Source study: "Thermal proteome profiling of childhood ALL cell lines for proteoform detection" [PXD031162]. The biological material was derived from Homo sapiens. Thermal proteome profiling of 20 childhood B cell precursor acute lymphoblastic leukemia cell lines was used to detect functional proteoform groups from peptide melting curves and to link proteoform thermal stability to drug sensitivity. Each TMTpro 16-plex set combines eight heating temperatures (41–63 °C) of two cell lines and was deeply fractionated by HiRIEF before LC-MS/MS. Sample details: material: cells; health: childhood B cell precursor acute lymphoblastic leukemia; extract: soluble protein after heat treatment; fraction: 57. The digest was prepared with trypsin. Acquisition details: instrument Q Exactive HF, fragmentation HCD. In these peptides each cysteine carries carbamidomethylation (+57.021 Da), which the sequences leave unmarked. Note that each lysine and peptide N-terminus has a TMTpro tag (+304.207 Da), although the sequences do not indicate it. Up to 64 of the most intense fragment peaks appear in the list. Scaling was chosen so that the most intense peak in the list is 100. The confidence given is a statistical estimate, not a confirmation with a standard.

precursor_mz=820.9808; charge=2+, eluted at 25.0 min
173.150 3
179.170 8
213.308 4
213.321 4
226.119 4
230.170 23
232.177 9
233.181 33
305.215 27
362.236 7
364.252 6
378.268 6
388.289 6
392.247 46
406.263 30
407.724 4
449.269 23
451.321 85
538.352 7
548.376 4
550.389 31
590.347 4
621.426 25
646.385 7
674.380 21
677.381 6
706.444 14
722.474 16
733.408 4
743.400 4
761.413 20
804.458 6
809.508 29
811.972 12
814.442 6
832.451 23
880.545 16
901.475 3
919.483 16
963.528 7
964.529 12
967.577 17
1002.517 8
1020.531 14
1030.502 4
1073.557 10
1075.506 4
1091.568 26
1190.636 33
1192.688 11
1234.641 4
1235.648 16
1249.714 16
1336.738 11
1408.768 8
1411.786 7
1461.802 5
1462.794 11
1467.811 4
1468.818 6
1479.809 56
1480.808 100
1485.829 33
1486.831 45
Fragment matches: y1 +K = 451.321 | y2 +V = 550.389 | y3 +A = 621.426 | y4 +T = 722.474 | y5 +S = 809.508 | y6 +A = 880.545 | y7 +S = 967.577 | y9 +PQ = 1192.688 | y10 +G = 1249.714 | b1 +S = 392.247 | b2 +G = 449.269 | b4 +PQ = 674.380 | b5 +S = 761.413 | b6 +A = 832.451 | b7 +S = 919.483 | b8 +T = 1020.531 | b9 +A = 1091.568 | b10 +V = 1190.636 | b5-18 = 743.400 | b6-18 = 814.442 | b7-18 = 901.475 | b8-18 = 1002.517 | b9-18 = 1073.557 | a1 = 364.252 | a4 = 646.385 | a6 = 804.458 | prec-18^2+ = 811.972 | internal-PQ = 226.119 | intact tag = 305.215
What it could be:
- SGPQSASTAVK (very high, 99%)
PTMs: only the fixed ones | Chemical formula: C58[13C]14H123N15[15N]4O23 | Calculated monoisotopic mass: 1639.9390 Da | Backbone bonds with an ion: 9 of 10 | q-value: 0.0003 | Order not fixed by the main ion series: P3-Q4